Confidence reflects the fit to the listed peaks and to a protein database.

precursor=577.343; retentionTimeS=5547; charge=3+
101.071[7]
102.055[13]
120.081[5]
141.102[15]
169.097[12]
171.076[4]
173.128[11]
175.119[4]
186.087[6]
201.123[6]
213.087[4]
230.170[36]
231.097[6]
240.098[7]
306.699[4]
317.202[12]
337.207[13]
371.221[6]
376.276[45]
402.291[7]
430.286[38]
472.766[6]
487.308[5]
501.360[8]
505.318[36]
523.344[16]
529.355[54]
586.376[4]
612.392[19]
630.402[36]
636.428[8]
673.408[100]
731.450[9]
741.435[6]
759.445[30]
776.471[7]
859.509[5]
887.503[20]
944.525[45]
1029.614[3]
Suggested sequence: [TMT6plex]-SLVTEQGLPAEK[TMT6plex] [99%]
Modified residues: a TMT 6/10/11-plex tag on the N-terminus and a TMT 6/10/11-plex tag on K12
Calculated mass: 1729.0027 Da
Intensity explained: 89%
Bonds covered: 10 of 11
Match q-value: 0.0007
Protein match: Cardiomyopathy-associated protein 5 (Cmya5, Q70KF4)
Protein positions: 1956-1967
Neutral mass: 1729.007 Da
Fragment matches: imm(Q) = 101.071, imm(E) = 102.055, int PA-CO = 141.102, int PA = 169.097, int VT-CO = 173.128, int QG = 186.087, int VT = 201.123, int TE-H2O = 213.087, whole tag = 230.170, int TE = 231.097, b1 = 317.202, y4²⁺ = 337.207, y1 = 376.276, a2 = 402.291, b2 = 430.286, y2-H2O = 487.308, a3 = 501.360, y2 = 505.318, b3 = 529.355, b4-H2O = 612.392, b4 = 630.402, y4 = 673.408, a5 = 731.450, b5-H2O = 741.435, b5 = 759.445, a6 = 859.509, b6 = 887.503, b7 = 944.525

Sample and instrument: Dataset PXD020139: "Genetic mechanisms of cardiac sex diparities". The sample comes from Mus musculus. Sample conditions: material: heart; mixed conditions: sexes and strains or genotypes in one TMT set; fraction: 3. Digestion: trypsin. Setup: Q Exactive HF, HCD.